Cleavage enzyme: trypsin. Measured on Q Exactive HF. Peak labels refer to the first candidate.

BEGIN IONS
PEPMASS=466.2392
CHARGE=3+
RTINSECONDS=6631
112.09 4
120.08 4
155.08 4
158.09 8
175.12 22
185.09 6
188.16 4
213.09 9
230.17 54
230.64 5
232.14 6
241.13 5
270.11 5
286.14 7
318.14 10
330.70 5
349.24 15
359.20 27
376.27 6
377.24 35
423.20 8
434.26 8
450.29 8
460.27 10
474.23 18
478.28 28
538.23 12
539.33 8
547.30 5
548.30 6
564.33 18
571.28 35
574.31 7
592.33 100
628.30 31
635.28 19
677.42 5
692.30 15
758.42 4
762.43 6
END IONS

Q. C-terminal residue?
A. It is arginine (R).

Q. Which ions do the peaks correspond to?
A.
mz,ion
175.12,y1
423.20,y3
538.23,y4
635.28,y5
318.14,y5++
692.30,y6
377.24,b1
478.28,b2
592.33,b3
762.43,b5
158.09,y1-NH3
359.20,y3-CH4SO
474.23,y4-CH4SO
571.28,y5-CH4SO
286.14,y5-CH4SO++
628.30,y6-CH4SO
460.27,b2-H2O
574.31,b3-H2O
349.24,a1
450.29,a2
564.33,a3
155.08,int. GP
185.09,int. PD-CO
213.09,int. PD
270.11,int. GPD
112.09,imm R-NH3
120.08,imm F
230.17,tag ion

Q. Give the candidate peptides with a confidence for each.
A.
- (tmt)-FTNIGPDTM(ox)R (confidence 0.99)